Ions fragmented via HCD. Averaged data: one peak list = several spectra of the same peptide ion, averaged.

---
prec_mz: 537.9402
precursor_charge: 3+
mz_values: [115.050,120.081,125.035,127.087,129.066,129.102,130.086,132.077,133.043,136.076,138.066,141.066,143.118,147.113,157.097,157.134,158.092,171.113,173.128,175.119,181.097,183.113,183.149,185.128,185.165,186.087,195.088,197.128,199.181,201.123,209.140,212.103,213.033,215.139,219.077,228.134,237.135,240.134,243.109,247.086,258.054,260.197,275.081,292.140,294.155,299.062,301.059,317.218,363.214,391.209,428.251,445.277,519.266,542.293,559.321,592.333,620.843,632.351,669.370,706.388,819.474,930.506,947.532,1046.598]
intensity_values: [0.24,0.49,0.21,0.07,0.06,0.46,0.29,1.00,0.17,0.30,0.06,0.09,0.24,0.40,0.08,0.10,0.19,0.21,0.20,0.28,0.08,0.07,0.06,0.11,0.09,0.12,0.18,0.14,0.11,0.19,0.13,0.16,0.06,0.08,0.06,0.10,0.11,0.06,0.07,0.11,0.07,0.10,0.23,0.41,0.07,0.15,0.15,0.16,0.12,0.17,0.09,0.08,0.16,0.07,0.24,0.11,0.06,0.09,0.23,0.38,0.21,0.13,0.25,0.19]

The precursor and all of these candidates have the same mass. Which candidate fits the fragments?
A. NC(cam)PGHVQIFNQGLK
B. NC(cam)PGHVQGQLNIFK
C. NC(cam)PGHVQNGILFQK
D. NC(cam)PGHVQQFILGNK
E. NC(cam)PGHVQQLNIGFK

Answer: A
Matched b and y ions: 13 for A, 8 for B, 8 for C, 8 for D and 8 for E.

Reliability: very high, 99%
Fragment annotation: {"y1+": 147.113, "y2+": 260.197, "y3+": 317.218, "y4+": 445.277, "y5+": 559.321, "y6+": 706.388, "y7+": 819.474, "y8+": 947.532, "y9+": 1046.598, "y10++": 592.333, "y11++": 620.843, "y12++": 669.370, "b2+": 275.081, "y1-H2O+": 129.102, "y1-NH3+": 130.086, "y4-NH3+": 428.251, "y5-NH3+": 542.293, "y8-NH3+": 930.506, "b2-NH3+": 258.054, "a2+": 247.086, "int. PGH": 292.140, "int. GHV": 294.155, "int. PGHV": 391.209, "int. PGHVQ": 519.266, "int. PGHVQI": 632.351, "F immonium": 120.081, "C(cam) immonium": 133.043}